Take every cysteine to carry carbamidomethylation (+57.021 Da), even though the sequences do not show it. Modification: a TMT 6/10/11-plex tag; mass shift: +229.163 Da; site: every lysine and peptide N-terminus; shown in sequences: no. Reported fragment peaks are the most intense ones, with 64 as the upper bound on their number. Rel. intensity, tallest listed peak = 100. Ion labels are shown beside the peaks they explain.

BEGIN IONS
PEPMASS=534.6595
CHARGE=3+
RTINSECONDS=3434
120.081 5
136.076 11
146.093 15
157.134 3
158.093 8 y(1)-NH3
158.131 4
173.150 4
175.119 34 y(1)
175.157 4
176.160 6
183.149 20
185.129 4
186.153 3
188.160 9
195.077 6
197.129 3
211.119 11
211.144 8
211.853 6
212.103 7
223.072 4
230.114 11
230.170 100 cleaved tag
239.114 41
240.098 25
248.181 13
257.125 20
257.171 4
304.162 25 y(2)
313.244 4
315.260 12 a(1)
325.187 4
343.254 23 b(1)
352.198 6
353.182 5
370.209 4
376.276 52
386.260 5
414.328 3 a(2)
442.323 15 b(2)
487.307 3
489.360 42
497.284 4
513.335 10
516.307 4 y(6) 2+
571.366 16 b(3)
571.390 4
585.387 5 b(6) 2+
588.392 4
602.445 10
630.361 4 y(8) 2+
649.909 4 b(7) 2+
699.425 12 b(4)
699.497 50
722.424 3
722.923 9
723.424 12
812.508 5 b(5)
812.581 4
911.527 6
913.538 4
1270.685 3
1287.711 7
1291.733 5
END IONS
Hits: {"LVEQLKEER": 0.99}
PTMs: only the fixed ones
Monoisotopic mass: 1600.9554 Da
Explained intensity: 35%
Species: Mus musculus
Neutral mass: 1600.957 Da
Residues the ladder does not order: none

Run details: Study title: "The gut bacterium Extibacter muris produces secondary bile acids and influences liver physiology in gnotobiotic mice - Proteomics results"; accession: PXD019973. The sample was sourced from Mus musculus. Liver lysed in urea/CHAPS buffer, desalted, TMT-10-plex labelled; nano-UPLC (C18, 150 min gradient) on Q Exactive HF; search against mouse UniProt in ProteomeDiscoverer 2.2. Conditions of this sample: material: liver. Proteolysis was carried out with trypsin. Which instrument? Q Exactive HF.